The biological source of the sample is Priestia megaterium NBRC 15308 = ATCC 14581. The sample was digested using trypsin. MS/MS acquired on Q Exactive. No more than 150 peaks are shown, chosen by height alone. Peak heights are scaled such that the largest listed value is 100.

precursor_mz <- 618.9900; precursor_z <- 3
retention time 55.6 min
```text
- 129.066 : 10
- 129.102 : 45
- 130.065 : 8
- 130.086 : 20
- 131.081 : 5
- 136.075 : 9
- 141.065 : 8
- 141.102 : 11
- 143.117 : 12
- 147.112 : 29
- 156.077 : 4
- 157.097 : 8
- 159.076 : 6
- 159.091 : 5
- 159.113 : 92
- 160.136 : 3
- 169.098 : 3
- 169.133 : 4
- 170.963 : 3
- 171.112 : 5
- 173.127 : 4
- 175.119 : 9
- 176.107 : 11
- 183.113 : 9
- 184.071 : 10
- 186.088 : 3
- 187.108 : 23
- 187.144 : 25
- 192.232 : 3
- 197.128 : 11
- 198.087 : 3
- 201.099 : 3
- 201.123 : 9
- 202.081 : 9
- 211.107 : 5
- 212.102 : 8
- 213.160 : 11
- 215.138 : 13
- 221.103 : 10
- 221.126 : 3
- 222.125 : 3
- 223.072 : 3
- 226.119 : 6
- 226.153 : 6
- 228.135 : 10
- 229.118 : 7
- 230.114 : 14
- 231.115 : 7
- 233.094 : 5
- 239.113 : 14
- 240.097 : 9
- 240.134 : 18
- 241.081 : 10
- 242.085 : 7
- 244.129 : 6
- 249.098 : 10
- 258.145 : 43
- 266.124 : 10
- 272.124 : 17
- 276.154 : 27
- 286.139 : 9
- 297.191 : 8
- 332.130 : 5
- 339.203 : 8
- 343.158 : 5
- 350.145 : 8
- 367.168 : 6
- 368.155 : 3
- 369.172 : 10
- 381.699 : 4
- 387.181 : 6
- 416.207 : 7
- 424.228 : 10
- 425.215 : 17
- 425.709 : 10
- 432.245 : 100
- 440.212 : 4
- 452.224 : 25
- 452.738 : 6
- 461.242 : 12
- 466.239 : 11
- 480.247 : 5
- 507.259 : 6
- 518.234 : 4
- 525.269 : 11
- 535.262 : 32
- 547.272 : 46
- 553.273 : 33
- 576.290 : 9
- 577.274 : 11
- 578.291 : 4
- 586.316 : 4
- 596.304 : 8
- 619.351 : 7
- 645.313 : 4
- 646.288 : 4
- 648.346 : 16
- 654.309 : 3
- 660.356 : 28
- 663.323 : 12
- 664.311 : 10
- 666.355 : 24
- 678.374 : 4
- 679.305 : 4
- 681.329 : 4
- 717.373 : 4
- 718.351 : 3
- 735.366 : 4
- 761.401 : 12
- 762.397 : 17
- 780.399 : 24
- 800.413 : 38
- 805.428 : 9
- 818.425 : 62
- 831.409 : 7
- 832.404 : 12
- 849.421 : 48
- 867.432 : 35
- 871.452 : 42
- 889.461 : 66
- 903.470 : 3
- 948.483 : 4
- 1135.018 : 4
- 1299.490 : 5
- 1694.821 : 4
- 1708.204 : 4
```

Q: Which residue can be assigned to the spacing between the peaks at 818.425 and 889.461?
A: The gap equals 71.036 and corresponds to alanine (A), which has a residue mass of 71.037.

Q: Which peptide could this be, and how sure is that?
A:
* SVQHTLNSVAGTLDGVEK: 0.99

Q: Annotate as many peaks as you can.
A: int. AG 129.07, y1-H2O 129.10, y1-NH3 130.09, int. GT-CO 131.08, int. GT-H2O 141.07, int. VA-CO 143.12, y1 147.11, int. GV 157.10, int. GT 159.08, a2 159.11, b2-H2O 169.10, int. VA 171.11, int. NS-H2O 184.07, b2 187.11, int. TL-CO 187.14, int. TL-H2O 197.13, int. LD-CO 201.12, int. NS 202.08, int. AGT-H2O 212.10, int. TL 215.14, int. HT-H2O 221.10, int. VQ 228.14, int. LD 229.12, int. AGT 230.11, int. HT 239.11, y2-H2O 258.15, int. QH 266.12, int. DGV 272.12, y2 276.15, int. LDG 286.14, b7-H2O++ 381.70, a4 424.23, b8-H2O++ 425.22, b8-NH3++ 425.71, y4 432.25, b4 452.22, int. VQHT 466.24, b5-H2O 535.26, y5 547.27, b5 553.27, b6-H2O 648.35, y6 660.36, b6 666.36, y7 761.40, b7 780.40, y8-H2O 800.41, y8 818.43, b8-H2O 849.42, b8 867.43, y9-H2O 871.45, y9 889.46, b9-H2O 948.48

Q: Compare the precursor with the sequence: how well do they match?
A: Theoretical m/z = 618.9900, thus error = -0.1 ppm.

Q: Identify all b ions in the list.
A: b2, b4, b5, b6, b7 and b8.

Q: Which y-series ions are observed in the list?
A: y1, y2, y4, y5, y6, y7, y8 and y9.